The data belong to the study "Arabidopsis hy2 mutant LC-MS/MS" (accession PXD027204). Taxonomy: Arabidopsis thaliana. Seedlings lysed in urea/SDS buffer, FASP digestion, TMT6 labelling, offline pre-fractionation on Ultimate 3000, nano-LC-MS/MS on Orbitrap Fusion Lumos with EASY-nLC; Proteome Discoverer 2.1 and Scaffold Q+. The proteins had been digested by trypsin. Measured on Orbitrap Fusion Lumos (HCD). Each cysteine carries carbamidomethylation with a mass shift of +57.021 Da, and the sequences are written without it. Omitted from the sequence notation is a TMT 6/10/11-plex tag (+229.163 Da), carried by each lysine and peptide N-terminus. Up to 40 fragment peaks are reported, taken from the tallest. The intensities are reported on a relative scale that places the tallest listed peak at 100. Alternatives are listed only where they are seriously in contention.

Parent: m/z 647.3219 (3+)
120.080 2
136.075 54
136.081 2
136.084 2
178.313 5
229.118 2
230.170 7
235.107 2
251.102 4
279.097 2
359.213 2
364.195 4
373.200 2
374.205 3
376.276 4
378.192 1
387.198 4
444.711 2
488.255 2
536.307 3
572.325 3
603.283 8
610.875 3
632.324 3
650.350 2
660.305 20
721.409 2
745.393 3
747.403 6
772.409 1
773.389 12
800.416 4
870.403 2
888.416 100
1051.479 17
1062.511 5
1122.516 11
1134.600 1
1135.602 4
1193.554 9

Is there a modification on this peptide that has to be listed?
Negative.

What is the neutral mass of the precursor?
The m/z less the proton mass (1.00728), all multiplied by 3, is 1938.944 Da.

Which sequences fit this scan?
WESPAFDMPNCK
P(correct): 0.99

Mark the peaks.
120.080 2 [Imm-F]
136.075 54 [unassigned]
136.081 2 [unassigned]
136.084 2 [unassigned]
178.313 5 [unassigned]
229.118 2 [unassigned]
230.170 7 [tag ion]
235.107 2 [unassigned]
251.102 4 [unassigned]
279.097 2 [unassigned]
359.213 2 [unassigned]
364.195 4 [unassigned]
373.200 2 [unassigned]
374.205 3 [y4^2]
376.276 4 [y1]
378.192 1 [unassigned]
387.198 4 [unassigned]
444.711 2 [unassigned]
488.255 2 [unassigned]
536.307 3 [y2]
572.325 3 [unassigned]
603.283 8 [unassigned]
610.875 3 [unassigned]
632.324 3 [b3]
650.350 2 [y3]
660.305 20 [unassigned]
721.409 2 [unassigned]
745.393 3 [unassigned]
747.403 6 [y4]
772.409 1 [unassigned]
773.389 12 [unassigned]
800.416 4 [b5]
870.403 2 [unassigned]
888.416 100 [unassigned]
1051.479 17 [unassigned]
1062.511 5 [b7]
1122.516 11 [unassigned]
1134.600 1 [unassigned]
1135.602 4 [unassigned]
1193.554 9 [b8]

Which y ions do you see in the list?
y1, y2, y3 and y4.

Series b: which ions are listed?
b3, b5, b7 and b8.